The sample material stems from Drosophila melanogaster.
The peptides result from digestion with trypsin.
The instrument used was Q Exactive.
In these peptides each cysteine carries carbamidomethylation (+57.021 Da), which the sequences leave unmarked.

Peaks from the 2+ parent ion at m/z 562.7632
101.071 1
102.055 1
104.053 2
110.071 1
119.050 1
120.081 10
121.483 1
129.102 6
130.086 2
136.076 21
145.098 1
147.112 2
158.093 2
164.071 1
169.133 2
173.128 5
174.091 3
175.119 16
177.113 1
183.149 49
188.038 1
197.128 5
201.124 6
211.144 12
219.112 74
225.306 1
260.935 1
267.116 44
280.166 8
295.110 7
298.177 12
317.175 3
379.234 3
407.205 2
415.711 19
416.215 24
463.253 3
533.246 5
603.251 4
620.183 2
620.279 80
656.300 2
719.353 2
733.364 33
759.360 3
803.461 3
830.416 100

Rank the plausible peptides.
YMPISGWDR, 99%

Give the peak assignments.
175.119 y1 +R
533.246 y4 +GWD
620.279 y5 +S
733.364 y6 +I
830.416 y7 +P
415.711 y7 2+
295.110 b2 +YM
158.093 y1-NH3
603.251 y5-NH3
267.116 a2
173.128 internal IS-CO
183.149 internal PI-CO
201.124 internal IS
211.144 internal PI
280.166 internal PIS-H2O
298.177 internal PIS
656.300 internal PISGWD
104.053 immonium M
136.076 immonium Y

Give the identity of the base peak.
The signal at m/z 830.416 corresponds to y7, namely the last 7 residues (PISGWDR), charge 1+.

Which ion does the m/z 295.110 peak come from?
The ion observed at m/z 295.110 is b2. It represents the first 2 residues (YM), charge 1+.

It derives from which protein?
Male fertility factor kl5 (kl-5, Q5LJN5), residues 2840 to 2848.

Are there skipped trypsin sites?
Zero.